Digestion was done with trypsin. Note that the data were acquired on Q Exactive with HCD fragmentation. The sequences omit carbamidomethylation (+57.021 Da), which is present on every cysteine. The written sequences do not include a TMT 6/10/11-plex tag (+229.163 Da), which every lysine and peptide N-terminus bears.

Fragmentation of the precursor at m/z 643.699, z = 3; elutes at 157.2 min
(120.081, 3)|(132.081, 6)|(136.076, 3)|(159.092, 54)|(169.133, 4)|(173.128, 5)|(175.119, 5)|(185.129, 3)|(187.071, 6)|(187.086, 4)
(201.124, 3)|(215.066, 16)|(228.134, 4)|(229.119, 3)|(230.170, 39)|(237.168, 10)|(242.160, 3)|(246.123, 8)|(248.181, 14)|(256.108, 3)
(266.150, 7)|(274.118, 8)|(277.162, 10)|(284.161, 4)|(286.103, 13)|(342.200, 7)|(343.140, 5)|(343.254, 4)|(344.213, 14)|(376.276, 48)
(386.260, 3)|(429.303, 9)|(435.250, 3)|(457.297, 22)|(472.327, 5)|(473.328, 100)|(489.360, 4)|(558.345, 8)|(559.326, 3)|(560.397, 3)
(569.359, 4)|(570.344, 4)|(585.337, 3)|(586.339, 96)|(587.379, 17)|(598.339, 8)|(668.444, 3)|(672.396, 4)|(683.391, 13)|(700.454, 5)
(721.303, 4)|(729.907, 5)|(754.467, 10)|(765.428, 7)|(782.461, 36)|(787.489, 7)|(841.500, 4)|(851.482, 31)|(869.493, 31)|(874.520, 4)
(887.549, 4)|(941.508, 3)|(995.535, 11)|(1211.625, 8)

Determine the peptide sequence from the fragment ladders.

Converting the precursor at m/z 643.699 (3+) to neutral mass gives 1928.075 Da.

y ladder, starting at 19.018 for water plus a proton, read from the C-terminus:
y1 376.276: +357.258 = K(+229.16)
y2 473.328: +97.052 = P
y4 700.454: +227.126 = a gap that could be A + R, or L/I + N, or Q + V
y5 787.489: +87.035 = S
y6 874.520: +87.031 = S
From the last y ion to the intact peptide (MH+): 1054.56 = a stretch that the mass alone does not identify

b ladder as read from the N-terminus, with a proton (1.007) as the base:
b1 344.213: +343.206 = N with the terminal +229.16
b2 457.297: +113.084 = L/I
b3 586.339: +129.042 = E
b4 683.391: +97.052 = P
b5 782.461: +99.070 = V
b6 869.493: +87.032 = S

Joining the ladders at b 869.493 and y 874.520: 186.08 = W

Partial sequence: NLEPVSWSS(227.126 Da)PK. Each L may be isoleucine.

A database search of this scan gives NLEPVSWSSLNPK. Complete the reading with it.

Gap 227.126 -> LN (227.127)
The whole peptide comes to 1928.077 Da, against 1928.075 measured.

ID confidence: confident
Assigned peaks: immonium W 159.092, int SL-CO 173.128, int SL 201.124, int LN 228.134, cleaved tag 230.170, y(2)++ 237.168, int SW-CO 246.123, int SW-H2O 256.108, int PVS-H2O 266.150, int SW 274.118, int PVS 284.161, b(1)+ 344.213, y(1)+ 376.276, a(2)+ 429.303, b(2)+ 457.297, y(2)+ 473.328, a(3)+ 558.345, y(3)-H2O+ 569.359, y(3)-NH3+ 570.344, b(3)+ 586.339, b(4)+ 683.391, y(4)+ 700.454, a(5)+ 754.467, b(5)-NH3+ 765.428, b(5)+ 782.461, y(5)+ 787.489, a(6)+ 841.500, b(6)-H2O+ 851.482, b(6)+ 869.493, y(6)+ 874.520, b(9)-H2O+ 1211.625